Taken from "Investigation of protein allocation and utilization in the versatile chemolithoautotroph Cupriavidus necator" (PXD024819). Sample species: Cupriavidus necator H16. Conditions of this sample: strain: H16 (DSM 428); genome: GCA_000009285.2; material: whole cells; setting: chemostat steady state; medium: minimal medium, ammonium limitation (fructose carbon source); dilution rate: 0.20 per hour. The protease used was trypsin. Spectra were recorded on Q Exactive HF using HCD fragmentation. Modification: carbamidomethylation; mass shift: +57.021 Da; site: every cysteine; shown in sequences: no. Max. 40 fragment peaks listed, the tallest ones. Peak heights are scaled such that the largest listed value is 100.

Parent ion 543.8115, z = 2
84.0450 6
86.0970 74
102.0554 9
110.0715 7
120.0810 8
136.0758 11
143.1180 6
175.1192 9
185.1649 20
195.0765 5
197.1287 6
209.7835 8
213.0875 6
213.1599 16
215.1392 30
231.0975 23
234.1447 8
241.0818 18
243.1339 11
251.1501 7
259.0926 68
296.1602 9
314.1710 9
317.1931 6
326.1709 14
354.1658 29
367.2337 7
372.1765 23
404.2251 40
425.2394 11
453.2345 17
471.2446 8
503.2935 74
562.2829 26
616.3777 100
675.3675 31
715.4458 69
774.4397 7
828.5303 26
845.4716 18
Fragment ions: 616.3777 is y6 | 86.0970 is L/I immonium | 503.2935 is y5 | 715.4458 is y7 | 259.0926 is b2 | 404.2251 is y4 | 354.1658 is b3-H2O | 828.5303 is y8 | 372.1765 is b3 | 231.0975 is a2 | 185.1649 is int IV-CO | 241.0818 is b2-H2O | 453.2345 is b4-H2O | 213.1599 is int IV | 102.0554 is a1 | 175.1192 is y1 | 471.2446 is b4 | 84.0450 is E-H2O immonium | 317.1931 is y3
What it could be:
1. EEIVIVSAAR (very strong, 99%)
Mods: none; Calculated mass: 1085.6081 Da; Matched intensity: 72%; Bond coverage: 7 of 9; From protein: Acetyl-CoA C-acyltransferase (H16_A0170, Q0KF99); Order not fixed by the main ion series: none
Another precursor seems to contribute: EIAVLGGDVSK, 2+, precursor 544.30. Ions: 234.1447 is y2 | 243.1339 is b2 | 314.1710 is b3 | 562.2829 is y6 | 675.3675 is y7 | 774.4397 is y8 | 845.4716 is y9